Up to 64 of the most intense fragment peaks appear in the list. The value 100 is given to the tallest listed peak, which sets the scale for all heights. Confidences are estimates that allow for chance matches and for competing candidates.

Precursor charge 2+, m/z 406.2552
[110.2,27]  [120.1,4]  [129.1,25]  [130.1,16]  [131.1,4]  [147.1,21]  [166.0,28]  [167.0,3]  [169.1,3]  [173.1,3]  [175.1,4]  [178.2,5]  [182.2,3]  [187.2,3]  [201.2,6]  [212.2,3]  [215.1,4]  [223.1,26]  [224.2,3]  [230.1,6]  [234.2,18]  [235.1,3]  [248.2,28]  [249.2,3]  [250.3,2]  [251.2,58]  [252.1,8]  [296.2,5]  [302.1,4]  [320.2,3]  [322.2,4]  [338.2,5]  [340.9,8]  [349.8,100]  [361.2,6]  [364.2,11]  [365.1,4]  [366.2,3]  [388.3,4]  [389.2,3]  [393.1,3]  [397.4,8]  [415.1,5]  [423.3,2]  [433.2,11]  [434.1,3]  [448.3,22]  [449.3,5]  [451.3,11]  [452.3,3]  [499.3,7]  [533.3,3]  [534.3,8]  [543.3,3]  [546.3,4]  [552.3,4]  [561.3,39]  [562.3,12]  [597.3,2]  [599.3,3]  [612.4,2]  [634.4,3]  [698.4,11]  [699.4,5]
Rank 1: IHSLLTK
How sure: near certain
Other candidates: none
Formula: C37H66N10O10
Monoisotopic mass: 810.4963 Da
Error: -0.6 ppm
Intensity explained: 66%
Bonds covered: 6 of 6
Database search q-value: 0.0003
Protein match: von Willebrand factor A domain-containing protein 3A (VWA3A, A6NCI4)
Taxon: Homo sapiens
Measured neutral mass: 810.496 Da
Peak assignments:
ion	m/z
H immonium	110.2
y1-H2O	129.1
y1	147.1
a2	223.1
y2-H2O	230.1
b2-NH3	234.2
y2	248.2
b2	251.2
b3-H2O	320.2
b3	338.2
y6^2	349.8
y3	361.2
p-H2O^2	397.4
b4-H2O	433.2
b4-H2O M+1	434.1
b4	451.3
b4 M+1	452.3
b5-H2O	546.3
y5	561.3
y5 M+1	562.3
y6	698.4
y6 M+1	699.4

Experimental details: Taxonomy: Homo sapiens. Sample details: material: skeletal muscle biopsy; clinical group: healthy (no neuromuscular disorder); extract: whole tissue protein lysate, tryptic digest. Digestion protease: trypsin. Instrument and fragmentation method: Orbitrap Fusion Lumos, HCD. Low-resolution MS/MS; allow 0.5 m/z on fragment masses.